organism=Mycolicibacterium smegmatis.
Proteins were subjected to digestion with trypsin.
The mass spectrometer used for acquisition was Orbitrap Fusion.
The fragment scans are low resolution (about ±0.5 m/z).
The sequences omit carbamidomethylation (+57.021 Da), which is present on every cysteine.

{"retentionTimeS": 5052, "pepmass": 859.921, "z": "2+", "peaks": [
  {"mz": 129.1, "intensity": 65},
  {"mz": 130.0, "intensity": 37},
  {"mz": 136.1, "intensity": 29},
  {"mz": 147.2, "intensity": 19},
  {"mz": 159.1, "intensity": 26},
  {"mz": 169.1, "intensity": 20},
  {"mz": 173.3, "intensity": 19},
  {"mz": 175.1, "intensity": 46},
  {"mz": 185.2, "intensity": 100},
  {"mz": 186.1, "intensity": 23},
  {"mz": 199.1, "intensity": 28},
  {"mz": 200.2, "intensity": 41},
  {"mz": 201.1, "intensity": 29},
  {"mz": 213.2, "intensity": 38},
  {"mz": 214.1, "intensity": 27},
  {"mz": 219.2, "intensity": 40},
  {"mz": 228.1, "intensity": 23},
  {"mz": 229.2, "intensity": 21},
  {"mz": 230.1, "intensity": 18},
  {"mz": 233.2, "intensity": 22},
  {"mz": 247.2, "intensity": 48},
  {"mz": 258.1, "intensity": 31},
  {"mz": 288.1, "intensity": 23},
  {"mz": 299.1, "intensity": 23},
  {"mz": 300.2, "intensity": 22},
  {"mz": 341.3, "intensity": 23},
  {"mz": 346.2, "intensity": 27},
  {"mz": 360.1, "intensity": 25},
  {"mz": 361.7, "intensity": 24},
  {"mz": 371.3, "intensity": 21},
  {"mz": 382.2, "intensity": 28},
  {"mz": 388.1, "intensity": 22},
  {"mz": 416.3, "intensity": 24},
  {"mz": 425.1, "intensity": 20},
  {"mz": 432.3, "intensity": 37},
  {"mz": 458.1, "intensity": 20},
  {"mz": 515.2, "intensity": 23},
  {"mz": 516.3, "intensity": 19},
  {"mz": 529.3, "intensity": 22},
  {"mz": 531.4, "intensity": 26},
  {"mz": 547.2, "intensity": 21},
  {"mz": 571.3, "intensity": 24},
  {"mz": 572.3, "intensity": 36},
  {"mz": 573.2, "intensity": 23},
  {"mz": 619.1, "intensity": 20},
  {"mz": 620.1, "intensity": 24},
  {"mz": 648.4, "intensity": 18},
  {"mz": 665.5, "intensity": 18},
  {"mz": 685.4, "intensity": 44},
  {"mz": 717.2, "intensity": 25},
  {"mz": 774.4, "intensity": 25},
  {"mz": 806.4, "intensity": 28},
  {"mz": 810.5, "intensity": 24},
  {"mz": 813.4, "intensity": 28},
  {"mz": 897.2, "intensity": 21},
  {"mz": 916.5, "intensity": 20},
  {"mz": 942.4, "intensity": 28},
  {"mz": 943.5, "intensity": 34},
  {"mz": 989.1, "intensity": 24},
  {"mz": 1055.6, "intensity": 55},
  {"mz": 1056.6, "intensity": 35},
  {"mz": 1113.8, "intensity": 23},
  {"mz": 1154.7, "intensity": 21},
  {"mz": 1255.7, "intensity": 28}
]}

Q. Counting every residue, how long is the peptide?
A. The peptide is 17 residues long.

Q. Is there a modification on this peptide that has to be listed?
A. No modification to report.

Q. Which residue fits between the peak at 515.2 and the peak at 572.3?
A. The spacing comes out at 57.1. That corresponds to glycine (G), residue mass 57.0.

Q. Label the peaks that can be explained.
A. 175.1 [y1], 458.1 [y4], 515.2 [y5], 572.3 [y6], 685.4 [y7], 813.4 [y8], 942.4 [y9], 1055.6 [y10], 1154.7 [y11], 1255.7 [y12], 299.1 [b4-H2O], 547.2 [b6-H2O], 1056.6 [y10 isotope]

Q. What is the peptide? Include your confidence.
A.
1. GDSGFTVLEQLGGPGER (confident)

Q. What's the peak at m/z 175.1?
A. Identity of m/z 175.1: y1 - the last residue (R), charge 1+.